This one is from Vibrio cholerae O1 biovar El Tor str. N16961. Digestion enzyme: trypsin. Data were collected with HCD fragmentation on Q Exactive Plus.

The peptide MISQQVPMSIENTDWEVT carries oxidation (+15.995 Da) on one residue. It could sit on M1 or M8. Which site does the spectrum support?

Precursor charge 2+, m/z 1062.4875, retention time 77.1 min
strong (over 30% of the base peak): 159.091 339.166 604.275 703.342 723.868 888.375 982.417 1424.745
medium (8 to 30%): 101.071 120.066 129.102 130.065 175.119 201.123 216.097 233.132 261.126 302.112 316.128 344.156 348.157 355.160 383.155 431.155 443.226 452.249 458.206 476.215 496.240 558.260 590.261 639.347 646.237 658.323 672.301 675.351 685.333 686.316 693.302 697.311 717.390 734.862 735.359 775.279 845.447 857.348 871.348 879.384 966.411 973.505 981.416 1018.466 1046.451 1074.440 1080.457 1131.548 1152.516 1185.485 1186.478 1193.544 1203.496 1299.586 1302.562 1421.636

M[Oxidation]ISQQVPMSIENTDWEVT, modified at M1. With the modification on M1 there is a fit to b2 at 261.126, b5 at 604.275 and b6 at 703.342; with it on M8 there is not.

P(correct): 99%
Fragment ions:
Q immonium	101.071
y1	120.066
W immonium	159.091
y2-H2O	201.123
a2	233.132
b2	261.126
SQQ internal	344.156
b3	348.157
DWE internal	431.155
SQQV internal	443.226
b4-H2O	458.206
b4	476.215
PMSIE internal	558.260
b5	604.275
b6-CH4SO	639.347
PMSIEN internal	672.301
a6	675.351
b6-H2O	685.333
b6-NH3	686.316
b6	703.342
b9	1018.466
b10	1131.548
y10	1193.544
y12	1421.636